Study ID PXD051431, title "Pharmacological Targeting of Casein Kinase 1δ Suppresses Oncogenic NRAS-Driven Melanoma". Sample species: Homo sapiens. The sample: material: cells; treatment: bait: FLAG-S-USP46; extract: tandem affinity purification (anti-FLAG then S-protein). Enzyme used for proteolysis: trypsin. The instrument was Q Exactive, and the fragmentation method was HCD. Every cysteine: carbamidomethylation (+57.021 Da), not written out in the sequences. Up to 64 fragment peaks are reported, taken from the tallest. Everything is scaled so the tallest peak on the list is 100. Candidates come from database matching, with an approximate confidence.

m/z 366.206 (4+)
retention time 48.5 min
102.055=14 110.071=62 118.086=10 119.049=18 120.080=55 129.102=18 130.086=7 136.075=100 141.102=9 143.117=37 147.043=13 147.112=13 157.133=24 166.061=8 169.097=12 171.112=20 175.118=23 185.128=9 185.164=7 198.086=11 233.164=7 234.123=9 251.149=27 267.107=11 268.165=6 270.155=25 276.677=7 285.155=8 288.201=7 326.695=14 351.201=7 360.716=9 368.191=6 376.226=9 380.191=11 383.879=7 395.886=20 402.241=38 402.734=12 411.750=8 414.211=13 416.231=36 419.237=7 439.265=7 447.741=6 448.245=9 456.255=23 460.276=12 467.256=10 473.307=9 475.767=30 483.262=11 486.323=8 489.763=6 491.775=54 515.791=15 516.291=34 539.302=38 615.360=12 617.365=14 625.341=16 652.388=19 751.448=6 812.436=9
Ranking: {"YLHEPAVLHNLR": "secure"}
PTMs: none; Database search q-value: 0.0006; Neutral mass: 1460.795 Da; Residues whose order the peaks leave open: Y1-L2
Peak labels: 102.06 (imm(E)) | 110.07 (imm(H)) | 136.08 (imm(Y)) | 175.12 (y1+) | 268.17 (int PAV) | 270.16 (y4++) | 288.20 (y2+) | 326.70 (y5++) | 376.23 (y6++) | 380.19 (int LHE) | 395.89 (y10+++) | 402.24 (y3+) | 411.75 (y7++) | 414.21 (b3+) | 460.28 (y8++) | 515.79 (y9-H2O++) | 516.29 (y9-NH3++) | 539.30 (y4+) | 652.39 (y5+) | 751.45 (y6+)